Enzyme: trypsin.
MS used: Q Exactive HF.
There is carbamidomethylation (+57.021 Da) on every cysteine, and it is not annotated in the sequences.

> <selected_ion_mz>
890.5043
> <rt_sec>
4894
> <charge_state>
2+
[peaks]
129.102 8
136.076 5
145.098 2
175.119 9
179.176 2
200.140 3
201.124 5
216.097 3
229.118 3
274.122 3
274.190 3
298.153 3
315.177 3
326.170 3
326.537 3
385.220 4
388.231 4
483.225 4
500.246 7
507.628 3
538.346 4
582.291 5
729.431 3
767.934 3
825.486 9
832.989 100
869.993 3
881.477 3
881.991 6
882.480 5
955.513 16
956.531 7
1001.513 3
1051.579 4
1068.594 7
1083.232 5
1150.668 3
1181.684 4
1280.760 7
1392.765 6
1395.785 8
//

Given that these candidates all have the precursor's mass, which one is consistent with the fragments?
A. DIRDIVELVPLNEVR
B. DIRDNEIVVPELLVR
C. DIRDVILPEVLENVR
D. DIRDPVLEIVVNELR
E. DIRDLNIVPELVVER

Result: C, DIRDVILPEVLENVR.

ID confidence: 99%
Peak annotations: 175.12 is y_1; 274.19 is y_2; 388.23 is y_3; 729.43 is y_6; 955.51 is y_8; 1068.59 is y_9; 1181.68 is y_10; 1280.76 is y_11; 1395.79 is y_12; 832.99 is y_14^2; 229.12 is b_2; 385.22 is b_3; 500.25 is b_4; 825.49 is b_7; 1051.58 is b_9; 1392.77 is b_12; 767.93 is y_13-NH3^2; 483.23 is b_4-NH3; 582.29 is b_5-NH3; 201.12 is a_2; 881.99 is prec-NH3^2; 326.17 is PEV internal